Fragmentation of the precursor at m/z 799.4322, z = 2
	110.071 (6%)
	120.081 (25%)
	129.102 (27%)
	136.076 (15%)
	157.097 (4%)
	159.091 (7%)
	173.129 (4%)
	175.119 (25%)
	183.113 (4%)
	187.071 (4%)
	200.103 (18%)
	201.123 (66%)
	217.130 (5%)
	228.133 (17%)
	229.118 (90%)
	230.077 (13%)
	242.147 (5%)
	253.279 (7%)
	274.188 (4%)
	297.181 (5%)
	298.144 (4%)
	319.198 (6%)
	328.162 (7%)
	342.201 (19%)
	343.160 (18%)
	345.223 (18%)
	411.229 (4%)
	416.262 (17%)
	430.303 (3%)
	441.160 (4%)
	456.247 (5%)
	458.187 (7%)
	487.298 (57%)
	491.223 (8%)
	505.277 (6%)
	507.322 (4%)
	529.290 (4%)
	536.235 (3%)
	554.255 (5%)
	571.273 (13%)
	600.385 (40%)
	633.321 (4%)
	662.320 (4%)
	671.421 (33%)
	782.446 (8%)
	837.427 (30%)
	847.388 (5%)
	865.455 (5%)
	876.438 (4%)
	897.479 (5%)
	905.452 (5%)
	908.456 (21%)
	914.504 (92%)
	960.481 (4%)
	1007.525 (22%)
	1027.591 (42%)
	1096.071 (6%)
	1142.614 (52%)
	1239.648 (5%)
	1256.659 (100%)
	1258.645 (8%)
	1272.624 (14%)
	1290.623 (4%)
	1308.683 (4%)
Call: DLINDLDQALAAAVR, probability 99%
PTMs: none; Monoisotopic mass: 1596.8471 Da; Matched intensity: 71%; Cleavages seen: 12 of 14; Protein match: cystathionine gamma-lyase (NEMVEDRAFT_v1g184363, A7S143); Residues: 383-397; Protein's organism: Nematostella vectensis; Stretches of unproven order: D1-L2, D7-Q8
Peak annotations: {"175.119": "y1", "200.103": "QA internal", "201.123": "a2", "228.133": "IN internal", "229.118": "b2", "230.077": "ND internal", "274.188": "y2", "342.201": "b3", "343.160": "IND internal", "345.223": "y3", "416.262": "y4", "456.247": "b4", "458.187": "NDLD internal", "487.298": "y5", "571.273": "b5", "600.385": "y6", "671.421": "y7", "782.446": "y8-NH3", "897.479": "y9-NH3", "914.504": "y9", "1027.591": "y10", "1142.614": "y11", "1256.659": "y12"}

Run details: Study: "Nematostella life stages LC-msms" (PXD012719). Organism: Nematostella vectensis. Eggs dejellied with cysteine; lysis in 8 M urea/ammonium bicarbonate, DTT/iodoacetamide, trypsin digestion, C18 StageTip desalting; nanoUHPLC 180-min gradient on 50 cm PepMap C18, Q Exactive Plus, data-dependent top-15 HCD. The digest was prepared with trypsin. Note that fragments of known charge are reported as if singly charged.